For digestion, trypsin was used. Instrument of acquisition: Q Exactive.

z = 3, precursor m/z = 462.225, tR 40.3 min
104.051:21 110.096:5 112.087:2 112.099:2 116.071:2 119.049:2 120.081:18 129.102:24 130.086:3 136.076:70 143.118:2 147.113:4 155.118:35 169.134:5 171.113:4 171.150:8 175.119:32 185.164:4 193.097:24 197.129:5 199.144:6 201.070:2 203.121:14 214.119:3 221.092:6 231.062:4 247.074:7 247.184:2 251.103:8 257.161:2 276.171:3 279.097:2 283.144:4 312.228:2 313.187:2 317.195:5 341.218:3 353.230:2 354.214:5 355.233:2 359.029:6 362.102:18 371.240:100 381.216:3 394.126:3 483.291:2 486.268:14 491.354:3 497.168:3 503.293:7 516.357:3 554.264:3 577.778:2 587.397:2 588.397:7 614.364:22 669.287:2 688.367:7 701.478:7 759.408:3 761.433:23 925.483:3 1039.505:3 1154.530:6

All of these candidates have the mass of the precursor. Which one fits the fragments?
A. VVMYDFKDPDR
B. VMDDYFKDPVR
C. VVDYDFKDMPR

Answer: B

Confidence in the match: very high
What each peak is:
104.051	imm(M)
112.087	imm(R-NH3)
120.081	imm(F)
136.076	imm(Y)
169.134	int. PV-CO
175.119	y1
197.129	int. PV
203.121	a2
231.062	int. DD
247.074	int. MD
251.103	int. DY-CO
257.161	y2-NH3
276.171	int. FK
279.097	int. DY
353.230	y3-H2O
354.214	y3-NH3
362.102	int. MDD
371.240	y3
381.216	y6 2+
394.126	int. DDY
486.268	y4
554.264	int. DYFK
577.778	y9 2+
614.364	y5
761.433	y6
Likely interfering peptide: VVIVGGVAGGASVAAR, 3+, precursor 461.61. Ions: b2 199.144, b3 312.228, y3 317.195, y5 503.293, y9 759.408